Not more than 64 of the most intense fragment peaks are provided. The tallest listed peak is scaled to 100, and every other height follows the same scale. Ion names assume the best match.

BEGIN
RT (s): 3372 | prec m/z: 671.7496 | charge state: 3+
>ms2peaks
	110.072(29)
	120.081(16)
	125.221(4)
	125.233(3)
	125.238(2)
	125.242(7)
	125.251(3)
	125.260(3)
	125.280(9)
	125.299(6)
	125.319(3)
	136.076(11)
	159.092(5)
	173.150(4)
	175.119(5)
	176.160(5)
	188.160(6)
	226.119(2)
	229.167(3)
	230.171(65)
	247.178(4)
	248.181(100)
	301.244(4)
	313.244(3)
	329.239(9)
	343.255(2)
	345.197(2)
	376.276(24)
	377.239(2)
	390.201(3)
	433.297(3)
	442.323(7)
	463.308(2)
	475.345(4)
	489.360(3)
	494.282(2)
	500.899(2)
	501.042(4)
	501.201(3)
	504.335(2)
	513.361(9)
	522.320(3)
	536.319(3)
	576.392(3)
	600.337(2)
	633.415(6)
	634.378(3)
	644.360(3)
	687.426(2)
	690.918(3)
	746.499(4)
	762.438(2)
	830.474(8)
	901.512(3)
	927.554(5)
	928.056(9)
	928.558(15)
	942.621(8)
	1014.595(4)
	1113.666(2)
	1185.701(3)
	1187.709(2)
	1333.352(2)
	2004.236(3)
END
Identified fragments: 136.076: imm(Y) | 230.171: tag ion | 376.276: y1 | 489.360: y2 | 494.282: b2 | 536.319: b5 2+ | 576.392: y3 | 633.415: y4 | 634.378: b7 2+ | 690.918: b8 2+ | 746.499: y5 | 942.621: y7
Suggested sequence: [TMT6plex]-YTYGK[TMT6plex]PVLGSIK[TMT6plex] (strong, 90%)
Chemical formula: C87[13C]12H160N17[15N]3O23
Monoisotopic mass: 2012.2279 Da
Error: -0.5 ppm
Share of listed intensity explained: 28%
Backbone bonds with an ion: 7 of 11
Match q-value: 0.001

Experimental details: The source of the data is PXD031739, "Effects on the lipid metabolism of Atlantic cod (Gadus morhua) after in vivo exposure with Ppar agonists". Species: Gadus morhua. Experimental condition: material: liver. Digestion enzyme: trypsin. Recorded with HCD fragmentation (instrument: Q Exactive).